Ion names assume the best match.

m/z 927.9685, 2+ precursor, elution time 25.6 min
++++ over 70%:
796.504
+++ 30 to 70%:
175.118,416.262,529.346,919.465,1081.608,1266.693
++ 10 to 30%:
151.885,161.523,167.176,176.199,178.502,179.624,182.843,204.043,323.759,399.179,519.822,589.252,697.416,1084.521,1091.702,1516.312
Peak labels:
y_1: 175.118
y_4: 416.262
y_5: 529.346
y_8: 796.504
y_11: 1081.608
y_13: 1266.693
b_5: 589.252
Rank 1: KTDDEGQGNNPAVIAAVR (probable, 90%)
Modifications: none
Chemical formula: C76H127N25O29
Calculated mass: 1853.9232 Da
Bond coverage: 6 of 17
Protein: Hypothetical lipoprotein (Fjoh_3180, A5FF18)
Residues: 31-48
Precursor neutral mass: 1853.922 Da
Cleavage: one end was not made by the enzyme
Residues the ladder does not order: K1-E5, G6-Q7, G8-N10, P11-V13, A15-V17

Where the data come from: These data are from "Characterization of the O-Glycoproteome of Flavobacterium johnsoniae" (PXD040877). Source species: Flavobacterium johnsoniae UW101. Experimental condition: strain: UW101; extract: SDS-PAGE gel bands, trypsin digest. Proteins were digested with trypsin. Measured on Orbitrap Fusion Lumos.